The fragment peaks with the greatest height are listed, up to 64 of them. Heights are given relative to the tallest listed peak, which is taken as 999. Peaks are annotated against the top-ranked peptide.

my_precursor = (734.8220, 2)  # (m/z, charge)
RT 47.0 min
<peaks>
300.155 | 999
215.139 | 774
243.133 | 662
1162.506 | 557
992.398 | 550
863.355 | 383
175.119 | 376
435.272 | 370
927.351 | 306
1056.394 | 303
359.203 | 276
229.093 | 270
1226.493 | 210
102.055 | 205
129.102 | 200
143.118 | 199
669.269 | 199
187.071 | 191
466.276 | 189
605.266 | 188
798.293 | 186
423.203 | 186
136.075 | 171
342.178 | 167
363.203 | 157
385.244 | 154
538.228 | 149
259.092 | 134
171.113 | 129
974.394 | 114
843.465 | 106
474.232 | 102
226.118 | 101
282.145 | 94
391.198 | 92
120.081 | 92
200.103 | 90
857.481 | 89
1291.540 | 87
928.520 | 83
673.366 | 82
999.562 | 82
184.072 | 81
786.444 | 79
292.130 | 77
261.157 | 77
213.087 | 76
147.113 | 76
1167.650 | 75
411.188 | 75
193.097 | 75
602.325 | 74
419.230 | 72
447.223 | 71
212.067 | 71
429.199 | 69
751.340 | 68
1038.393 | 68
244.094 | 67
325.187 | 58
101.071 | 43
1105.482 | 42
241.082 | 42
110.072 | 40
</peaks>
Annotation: 175.12 is y(1) +R; 423.20 is y(3) +TM(ox); 538.23 is y(4) +D; 669.27 is y(5) +M; 927.35 is y(7) +EE; 1056.39 is y(8) +E; 1226.49 is y(10) +GL; 243.13 is b(2) +IE; 300.16 is b(3) +G; 359.20 is y(3)-CH4SO; 474.23 is y(4)-CH4SO; 605.27 is y(5)-CH4SO; 863.36 is y(7)-CH4SO; 992.40 is y(8)-CH4SO; 1038.39 is y(8)-H2O; 1105.48 is y(9)-CH4SO; 1162.51 is y(10)-CH4SO; 1291.54 is y(11)-CH4SO; 282.15 is b(3)-H2O; 215.14 is a(2); 429.20 is int. EGLE; 102.06 is immonium E
Putative peptide: IEGLEEEMDTM(ox)R
Probability correct: 99%
Modified residues: oxidation on M11 | Formula: C58H97N15O25S2 | Precursor error: +5.0 ppm | Bond coverage: 8 of 11 | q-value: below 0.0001 | Organism: Drosophila melanogaster | Precursor neutral mass: 1467.629 Da | Order not shown by the fragments: I1-E2, T10-M11

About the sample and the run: Sample: Drosophila melanogaster. Digestion enzyme: trypsin. The instrument in this experiment was Q Exactive; ions were fragmented by HCD.